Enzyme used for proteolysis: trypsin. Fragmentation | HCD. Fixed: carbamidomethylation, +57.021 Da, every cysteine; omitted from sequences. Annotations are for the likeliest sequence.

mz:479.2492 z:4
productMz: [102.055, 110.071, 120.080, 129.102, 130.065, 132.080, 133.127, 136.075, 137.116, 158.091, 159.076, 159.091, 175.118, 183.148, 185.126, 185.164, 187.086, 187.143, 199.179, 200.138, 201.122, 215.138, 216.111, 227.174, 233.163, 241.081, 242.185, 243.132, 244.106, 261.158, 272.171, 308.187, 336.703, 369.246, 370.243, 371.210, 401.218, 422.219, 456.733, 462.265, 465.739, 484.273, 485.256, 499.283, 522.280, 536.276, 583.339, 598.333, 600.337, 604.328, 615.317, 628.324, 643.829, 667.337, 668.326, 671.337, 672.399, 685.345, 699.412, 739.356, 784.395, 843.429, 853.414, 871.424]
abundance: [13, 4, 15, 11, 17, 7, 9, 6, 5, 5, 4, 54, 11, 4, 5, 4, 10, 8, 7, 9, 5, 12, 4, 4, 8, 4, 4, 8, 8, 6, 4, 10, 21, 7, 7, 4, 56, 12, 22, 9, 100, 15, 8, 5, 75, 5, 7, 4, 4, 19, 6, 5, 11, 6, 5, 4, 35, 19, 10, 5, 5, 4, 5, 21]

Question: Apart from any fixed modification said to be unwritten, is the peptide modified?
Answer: None to report.

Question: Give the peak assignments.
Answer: 175.118 is y1, 308.187 is y5++, 401.218 is y7++, 465.739 is y8++, 522.280 is y9++, 615.317 is y10++, 643.829 is y11++, 242.185 is b2, 370.243 is b3, 499.283 is b4, 628.324 is b5, 685.345 is b6, 871.424 is b7, 158.091 is y1-NH3, 371.210 is y3-NH3, 484.273 is y4-H2O, 485.256 is y4-NH3, 243.132 is y4-NH3++, 598.333 is y5-NH3, 784.395 is y7-NH3, 456.733 is y8-H2O++, 667.337 is b6-H2O, 668.326 is b6-NH3, 853.414 is b7-H2O, 843.429 is a7, 216.111 is internal-GW-CO, 244.106 is internal-GW, 102.055 is immonium E, 159.091 is immonium W

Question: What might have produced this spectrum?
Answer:
1. KLQEEGWLEGELNGRR [almost certain]